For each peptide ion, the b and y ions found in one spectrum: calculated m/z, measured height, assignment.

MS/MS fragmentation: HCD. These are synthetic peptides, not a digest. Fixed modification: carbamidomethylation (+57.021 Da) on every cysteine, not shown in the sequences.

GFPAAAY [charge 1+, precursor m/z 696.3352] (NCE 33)
[182.081:35] y(1)+
[205.097:11] b(2)+
[253.118:15] y(2)+
[302.150:49] b(3)+
[324.155:13] y(3)+
[373.187:37] b(4)+
[395.193:8] y(4)+
[444.224:43] b(5)+
[492.245:100] y(5)+
[515.261:25] b(6)+

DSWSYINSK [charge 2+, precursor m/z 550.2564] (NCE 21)
[147.113:2] y(1)+
[203.066:18] b(2)+
[234.145:5] y(2)+
[348.188:15] y(3)+
[389.146:11] b(3)+
[449.227:63] y(7)++
[461.272:19] y(4)+
[476.178:9] b(4)+
[492.743:4] y(8)++
[624.335:37] y(5)+
[639.241:2] b(5)+
[711.367:100] y(6)+
[752.325:3] b(6)+
[897.446:33] y(7)+

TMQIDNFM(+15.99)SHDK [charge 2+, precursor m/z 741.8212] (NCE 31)
[147.113:18] y(1)+
[233.095:47] b(2)+
[262.140:9] y(2)+
[361.154:74] b(3)+
[399.199:19] y(3)+
[486.231:32] y(4)+
[505.206:5] y(8)++
[625.777:21] y(10)++
[633.266:19] y(5)+
[691.297:7] y(11)++
[780.334:19] y(6)+
[894.377:39] y(7)+
[1009.404:100] y(8)+
[1122.488:72] y(9)+
[1250.547:18] y(10)+

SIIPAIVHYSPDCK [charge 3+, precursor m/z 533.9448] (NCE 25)
[147.113:1] y(1)+
[201.123:34] b(2)+
[307.143:10] y(2)+
[314.207:7] b(3)+
[519.223:3] y(4)+
[559.769:2] y(9)++
[595.287:4] y(10)++
[606.255:3] y(5)+
[643.814:100] y(11)++
[700.356:41] y(12)++
[769.319:4] y(6)+
[906.377:5] y(7)+
[1005.446:3] y(8)+

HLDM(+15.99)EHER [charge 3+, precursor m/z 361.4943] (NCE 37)
[175.119:96] y(1)+
[221.114:49] y(3)++
[251.150:72] b(2)+
[285.635:4] y(4)++
[304.162:100] y(2)+
[366.177:47] b(3)+
[441.220:86] y(3)+
[513.213:3] b(4)+
[570.263:31] y(4)+
[717.298:2] y(5)+
[832.325:2] y(6)+

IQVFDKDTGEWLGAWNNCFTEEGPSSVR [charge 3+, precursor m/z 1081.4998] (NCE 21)
[175.119:25] y(1)+
[242.150:51] b(2)+
[274.187:13] y(2)+
[341.218:24] b(3)+
[361.219:20] y(3)+
[448.251:4] y(4)+
[488.287:5] b(4)+
[545.304:44] y(5)+
[554.767:2] y(10)++
[567.277:2] b(10)++
[602.326:100] y(6)+
[603.314:36] b(5)+
[634.782:9] y(11)++
[660.317:27] b(11)++
[691.804:11] y(12)++
[716.859:20] b(12)++
[731.368:58] y(7)+
[745.370:24] b(13)++
[748.825:20] y(13)++
[780.888:35] b(14)++
[841.865:51] y(14)++
[846.436:9] b(7)+
[860.411:49] y(8)+
[873.928:24] b(15)++
[877.384:15] y(15)++
[905.894:42] y(16)++
[930.949:15] b(16)++
[947.483:15] b(8)+
[961.458:58] y(9)+
[962.436:55] y(17)++
[987.971:24] b(17)++
[1004.505:7] b(9)+
[1055.476:22] y(18)++
[1067.986:18] b(18)++
[1108.527:40] y(10)+
[1133.547:38] b(10)+
[1141.520:11] b(19)++
[1148.508:4] y(20)++
[1192.044:5] b(20)++
[1199.032:4] y(21)++
[1256.545:9] y(22)++
[1268.558:24] y(11)+
[1319.627:27] b(11)+
[1321.087:18] b(22)++
[1349.598:7] b(23)++
[1382.600:31] y(12)+
[1432.711:35] b(12)+
[1451.641:7] y(25)++
[1489.732:11] b(13)+
[1496.643:35] y(13)+
[1501.175:13] y(26)++
[1560.769:25] b(14)+
[1682.723:15] y(14)+
[1746.849:7] b(15)+
[1753.760:4] y(15)+
[1810.781:11] y(16)+

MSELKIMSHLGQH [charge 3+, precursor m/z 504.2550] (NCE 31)
[156.077:74] y(1)+
[219.080:23] b(2)+
[284.135:3] y(2)+
[296.154:15] y(5)++
[339.670:8] y(6)++
[341.157:32] y(3)+
[348.122:15] b(3)+
[405.190:8] y(7)++
[454.241:33] y(4)+
[461.732:15] y(8)++
[525.779:37] y(9)++
[529.262:12] b(9)++
[582.321:38] y(10)++
[585.804:4] b(10)++
[589.301:3] b(5)+
[591.300:12] y(5)+
[614.315:4] b(11)++
[646.843:24] y(11)++
[678.332:29] y(6)+
[690.359:100] y(12)++
[702.385:9] b(6)+
[809.372:27] y(7)+
[833.426:1] b(7)+
[920.458:4] b(8)+
[922.456:23] y(8)+
[1050.551:5] y(9)+
[1163.635:1] y(10)+

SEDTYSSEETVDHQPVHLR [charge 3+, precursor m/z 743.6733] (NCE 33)
[175.119:15] y(1)+
[217.082:80] b(2)+
[288.203:12] y(2)+
[332.109:29] b(3)+
[425.262:14] y(3)+
[433.157:23] b(4)+
[443.754:8] y(7)++
[501.267:2] y(8)++
[550.802:4] y(9)++
[596.220:2] b(5)+
[601.325:14] y(10)++
[621.383:76] y(5)+
[665.847:15] y(11)++
[730.368:8] y(12)++
[749.442:22] y(6)+
[773.884:32] y(13)++
[817.400:100] y(14)++
[886.501:43] y(7)+
[898.932:48] y(15)++
[949.456:31] y(16)++
[1001.528:29] y(8)+
[1006.969:52] y(17)++
[1100.596:10] y(9)+
[1201.644:12] y(10)+
[1330.686:4] y(11)+
[1459.729:2] y(12)+

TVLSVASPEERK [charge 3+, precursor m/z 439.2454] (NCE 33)
[147.113:12] y(1)+
[201.123:100] b(2)+
[303.214:10] y(2)+
[314.207:4] b(3)+
[329.680:41] y(5)++
[373.196:28] y(6)++
[401.239:1] b(4)+
[408.714:19] y(7)++
[432.257:23] y(3)+
[458.248:18] y(8)++
[501.764:26] y(9)++
[558.306:19] y(10)++
[561.299:11] y(4)+
[658.352:84] y(5)+
[745.384:62] y(6)+
[816.421:81] y(7)+
[915.489:17] y(8)+
[1002.521:16] y(9)+

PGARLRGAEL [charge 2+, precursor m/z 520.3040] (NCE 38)
[132.102:71] y(1)+
[155.081:60] b(2)+
[226.119:26] b(3)+
[261.145:9] y(2)+
[326.206:46] b(6)++
[354.717:17] b(7)++
[382.220:34] b(4)+
[390.235:17] b(8)++
[443.267:11] y(8)++
[454.757:100] b(9)++
[471.778:20] y(9)++
[545.304:31] y(5)+
[658.388:51] y(6)+
[942.548:11] y(9)+